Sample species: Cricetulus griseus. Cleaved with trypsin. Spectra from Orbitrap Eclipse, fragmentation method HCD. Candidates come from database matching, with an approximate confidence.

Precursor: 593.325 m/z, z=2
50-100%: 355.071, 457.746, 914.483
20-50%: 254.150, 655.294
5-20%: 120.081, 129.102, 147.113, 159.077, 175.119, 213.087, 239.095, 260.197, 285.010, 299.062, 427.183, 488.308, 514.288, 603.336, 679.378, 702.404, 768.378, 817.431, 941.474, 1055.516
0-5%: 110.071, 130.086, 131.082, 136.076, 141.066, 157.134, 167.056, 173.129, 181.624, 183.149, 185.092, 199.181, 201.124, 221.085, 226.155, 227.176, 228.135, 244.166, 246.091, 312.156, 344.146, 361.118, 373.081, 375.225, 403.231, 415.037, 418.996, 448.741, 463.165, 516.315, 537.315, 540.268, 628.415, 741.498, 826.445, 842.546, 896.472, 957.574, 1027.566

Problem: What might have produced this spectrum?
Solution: ASLPDVDLDLK
Est. probability: 99%

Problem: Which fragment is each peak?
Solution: y1-H2O = 129.102 | y1-NH3 = 130.086 | a2 = 131.082 | b2-H2O = 141.066 | y1 = 147.113 | b2 = 159.077 | internal SL-CO = 173.129 | internal PD-CO = 185.092 | internal SL = 201.124 | internal PD = 213.087 | a3 = 244.166 | b3-H2O = 254.150 | y2 = 260.197 | internal PDV = 312.156 | internal DLD = 344.146 | y3 = 375.225 | internal PDVD = 427.183 | y8-H2O(2+) = 448.741 | y8(2+) = 457.746 | y4 = 488.308 | y9(2+) = 514.288 | internal PDVDL = 540.268 | y5 = 603.336 | internal PDVDLD = 655.294 | y6 = 702.404 | y7 = 817.431 | y8-H2O = 896.472 | y8 = 914.483 | y9 = 1027.566
Another precursor seems to contribute: MNDFYILDR, 2+, precursor 593.78. Ions: y1 = 175.119 | b2 = 246.091 | b3 = 361.118 | y3 = 403.231 | y4 = 516.315 | y5 = 679.378 | y6 = 826.445 | y7 = 941.474 | y8 = 1055.516